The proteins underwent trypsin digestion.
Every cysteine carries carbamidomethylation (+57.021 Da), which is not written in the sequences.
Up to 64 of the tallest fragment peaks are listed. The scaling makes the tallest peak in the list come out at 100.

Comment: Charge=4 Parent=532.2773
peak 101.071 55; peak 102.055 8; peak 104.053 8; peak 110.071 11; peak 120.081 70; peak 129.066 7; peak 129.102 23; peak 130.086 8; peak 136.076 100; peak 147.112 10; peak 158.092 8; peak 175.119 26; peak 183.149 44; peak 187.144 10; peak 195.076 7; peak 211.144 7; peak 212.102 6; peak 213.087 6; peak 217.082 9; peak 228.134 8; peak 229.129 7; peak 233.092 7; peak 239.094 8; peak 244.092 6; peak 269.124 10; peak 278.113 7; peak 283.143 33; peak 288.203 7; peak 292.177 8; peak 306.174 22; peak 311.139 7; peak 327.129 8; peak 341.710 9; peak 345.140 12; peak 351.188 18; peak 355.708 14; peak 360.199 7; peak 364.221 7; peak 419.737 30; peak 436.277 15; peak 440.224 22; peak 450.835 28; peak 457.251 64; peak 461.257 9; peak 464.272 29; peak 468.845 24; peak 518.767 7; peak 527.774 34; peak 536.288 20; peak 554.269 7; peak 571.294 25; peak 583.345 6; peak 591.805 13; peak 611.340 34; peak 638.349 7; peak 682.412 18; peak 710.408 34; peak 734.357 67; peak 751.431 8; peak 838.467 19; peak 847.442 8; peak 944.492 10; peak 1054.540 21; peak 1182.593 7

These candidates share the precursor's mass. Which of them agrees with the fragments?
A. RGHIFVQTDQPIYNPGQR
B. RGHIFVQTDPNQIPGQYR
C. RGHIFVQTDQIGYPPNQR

Choice A (RGHIFVQTDQPIYNPGQR). In terms of matched b and y ions, the counts are 20 for A, 11 for B and 14 for C.

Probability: 99%
Peak identities:
136.08 → Y immonium
120.08 → F immonium
734.36 → y6
457.25 → y4
101.07 → Q immonium
183.15 → internal-PI-CO
611.34 → b5
710.41 → b6
527.77 → b9++
419.74 → b7++
464.27 → b4
175.12 → y1
571.29 → y5
306.17 → b5++
440.22 → y4-NH3
1054.54 → b9
838.47 → b7
351.19 → b3
682.41 → a6
436.28 → a4
355.71 → b6++
591.81 → b10++
345.14 → internal-QTD
110.07 → H immonium
269.12 → internal-NPG
944.49 → y8
217.08 → internal-TD
461.26 → b8-H2O++
158.09 → y1-NH3
228.13 → internal-VQ
327.13 → internal-QTD-H2O
847.44 → y7
518.77 → b9-H2O++
211.14 → internal-PI
554.27 → y5-NH3
229.13 → y4++
278.11 → internal-YN
1182.59 → b10
360.20 → y3
244.09 → internal-DQ
583.35 → a5
212.10 → internal-NP